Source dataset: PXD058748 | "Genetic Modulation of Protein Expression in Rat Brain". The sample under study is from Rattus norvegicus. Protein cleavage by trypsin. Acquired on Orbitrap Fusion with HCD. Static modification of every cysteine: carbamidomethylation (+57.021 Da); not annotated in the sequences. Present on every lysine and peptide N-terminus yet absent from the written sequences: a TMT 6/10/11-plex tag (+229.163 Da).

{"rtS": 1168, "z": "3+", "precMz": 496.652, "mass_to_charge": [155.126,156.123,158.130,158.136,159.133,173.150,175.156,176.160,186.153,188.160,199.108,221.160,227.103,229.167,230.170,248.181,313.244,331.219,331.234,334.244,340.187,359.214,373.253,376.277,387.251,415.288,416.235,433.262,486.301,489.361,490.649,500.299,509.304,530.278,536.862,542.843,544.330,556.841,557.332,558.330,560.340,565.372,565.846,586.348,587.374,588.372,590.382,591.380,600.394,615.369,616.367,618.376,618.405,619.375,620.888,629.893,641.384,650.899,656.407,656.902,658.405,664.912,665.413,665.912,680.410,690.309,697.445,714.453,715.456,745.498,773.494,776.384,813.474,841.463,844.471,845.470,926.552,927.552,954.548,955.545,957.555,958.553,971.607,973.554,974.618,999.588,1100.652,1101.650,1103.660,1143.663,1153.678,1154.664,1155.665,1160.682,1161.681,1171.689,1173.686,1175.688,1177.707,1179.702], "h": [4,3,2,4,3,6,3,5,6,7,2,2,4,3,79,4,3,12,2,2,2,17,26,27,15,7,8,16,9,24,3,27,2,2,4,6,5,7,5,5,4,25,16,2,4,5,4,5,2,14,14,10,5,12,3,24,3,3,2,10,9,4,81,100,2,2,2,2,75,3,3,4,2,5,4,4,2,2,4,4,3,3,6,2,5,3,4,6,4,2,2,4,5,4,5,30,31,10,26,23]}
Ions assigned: y1 376.277; y2 489.361; y3 618.405; y4 715.456; y5²⁺ 536.862; y6²⁺ 565.372; b1 359.214; b2 416.235; b3 773.494; b3²⁺ 387.251; b5 999.588; b5²⁺ 500.299; b6²⁺ 556.841; y3-H2O 600.394; y4-H2O 697.445; a1 331.219; a3 745.498; precursor-H2O³⁺ 490.649; internal-PEL 340.187; internal-GKPE 641.384; intact tag 230.170
Rank 1: EGKPELK [0.99]
Chemical formula: C59[13C]12H121N12[15N]3O18; Explained intensity: 34%; Backbone bonds with an ion: 6 of 6; Measured neutral mass: 1486.934 Da; Order not shown by the fragments: none